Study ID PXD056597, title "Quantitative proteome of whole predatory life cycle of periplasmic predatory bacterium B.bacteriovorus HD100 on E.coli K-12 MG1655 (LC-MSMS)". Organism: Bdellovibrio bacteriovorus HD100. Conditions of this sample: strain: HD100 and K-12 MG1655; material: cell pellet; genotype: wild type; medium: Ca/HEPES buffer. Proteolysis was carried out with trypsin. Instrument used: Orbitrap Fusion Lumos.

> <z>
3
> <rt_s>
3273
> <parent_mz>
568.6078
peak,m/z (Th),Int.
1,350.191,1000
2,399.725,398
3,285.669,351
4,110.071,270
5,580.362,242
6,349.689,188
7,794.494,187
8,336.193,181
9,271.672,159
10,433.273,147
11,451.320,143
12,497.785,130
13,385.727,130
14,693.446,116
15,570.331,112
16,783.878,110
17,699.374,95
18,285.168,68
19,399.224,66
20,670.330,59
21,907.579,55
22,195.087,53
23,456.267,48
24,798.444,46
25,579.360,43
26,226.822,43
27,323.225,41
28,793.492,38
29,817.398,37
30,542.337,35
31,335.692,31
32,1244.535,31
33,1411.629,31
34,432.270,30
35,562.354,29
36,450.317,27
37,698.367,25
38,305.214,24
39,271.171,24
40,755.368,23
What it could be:
1. [TMTpro]-HGDDSAFGAYFGR: 60%
2. other: 40%
Observed mass: 1702.802 Da
What each peak is:
m/z 110.071: imm. H
m/z 305.214: intact tag
m/z 670.330: y6
m/z 817.398: y7
m/z 1244.535: y12-H2O
Probably mixed in: [TMTpro]-AGHEVITIEK[TMTpro] [z=3] - b2 433.273, y1 451.320, b3 570.331, y2 580.362, y3 693.446, b4 699.374, y4 794.494, b5 798.444, y5 907.579